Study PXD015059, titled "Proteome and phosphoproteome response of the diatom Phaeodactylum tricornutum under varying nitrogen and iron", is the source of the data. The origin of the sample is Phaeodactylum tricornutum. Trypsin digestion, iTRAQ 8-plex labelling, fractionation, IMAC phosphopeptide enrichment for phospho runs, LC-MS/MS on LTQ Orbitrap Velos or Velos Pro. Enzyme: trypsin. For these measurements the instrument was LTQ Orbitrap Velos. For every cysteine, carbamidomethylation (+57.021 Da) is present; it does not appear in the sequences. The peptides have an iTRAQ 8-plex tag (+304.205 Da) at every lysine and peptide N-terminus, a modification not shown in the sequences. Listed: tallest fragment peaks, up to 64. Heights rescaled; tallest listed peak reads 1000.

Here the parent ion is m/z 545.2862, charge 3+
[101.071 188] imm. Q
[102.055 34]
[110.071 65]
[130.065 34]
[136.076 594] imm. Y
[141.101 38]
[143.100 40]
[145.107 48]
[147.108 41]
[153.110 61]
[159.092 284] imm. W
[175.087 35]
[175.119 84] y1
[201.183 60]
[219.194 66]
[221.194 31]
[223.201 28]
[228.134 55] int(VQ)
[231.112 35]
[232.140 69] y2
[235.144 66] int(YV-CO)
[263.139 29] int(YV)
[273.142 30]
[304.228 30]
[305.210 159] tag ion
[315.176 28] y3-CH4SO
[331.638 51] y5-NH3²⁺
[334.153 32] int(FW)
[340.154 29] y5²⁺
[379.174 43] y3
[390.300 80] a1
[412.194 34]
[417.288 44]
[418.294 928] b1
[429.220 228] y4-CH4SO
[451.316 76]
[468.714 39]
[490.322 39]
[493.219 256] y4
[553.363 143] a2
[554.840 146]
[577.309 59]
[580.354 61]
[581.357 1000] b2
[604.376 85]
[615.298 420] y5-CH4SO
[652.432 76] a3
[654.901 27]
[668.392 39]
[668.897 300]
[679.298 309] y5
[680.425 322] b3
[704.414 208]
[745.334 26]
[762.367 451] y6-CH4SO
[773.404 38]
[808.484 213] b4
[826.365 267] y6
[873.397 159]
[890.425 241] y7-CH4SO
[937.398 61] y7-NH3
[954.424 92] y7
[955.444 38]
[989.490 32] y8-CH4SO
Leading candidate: IYVQFWNM[+15.9949]GR, probability 99%
Elemental formula: C69[13C]7H112N19[15N]O18S; Theoretical neutral mass: 1632.8389 Da; Intensity explained: 77%; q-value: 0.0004; Residues the ladder does not order: none